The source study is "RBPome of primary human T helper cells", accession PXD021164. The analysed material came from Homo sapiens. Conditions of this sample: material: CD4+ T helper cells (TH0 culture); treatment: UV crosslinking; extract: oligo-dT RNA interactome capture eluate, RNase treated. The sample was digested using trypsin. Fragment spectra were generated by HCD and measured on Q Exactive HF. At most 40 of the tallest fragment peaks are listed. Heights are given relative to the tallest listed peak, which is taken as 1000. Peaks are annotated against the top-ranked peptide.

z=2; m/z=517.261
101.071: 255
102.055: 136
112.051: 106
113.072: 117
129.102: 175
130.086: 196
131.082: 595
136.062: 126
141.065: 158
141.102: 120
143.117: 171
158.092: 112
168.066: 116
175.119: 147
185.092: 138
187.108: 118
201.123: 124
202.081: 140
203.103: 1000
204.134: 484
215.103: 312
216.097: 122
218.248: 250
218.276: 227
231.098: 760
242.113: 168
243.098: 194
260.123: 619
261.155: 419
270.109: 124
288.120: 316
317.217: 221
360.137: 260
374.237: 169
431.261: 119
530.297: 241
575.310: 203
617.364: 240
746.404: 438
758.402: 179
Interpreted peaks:
y5	617.364
y6	746.404
b2	288.120
y1-18	129.102
y1-17	130.086
b2-18	270.109
a2	260.123
imm Q	101.071
imm E	102.055
Interpretation: TE(cam)EVKQDK - 0.20 / (cam)-TEEVKQDK - 0.15
Too few site-determining ions to place the modification firmly.
Observed mass: 1032.507 Da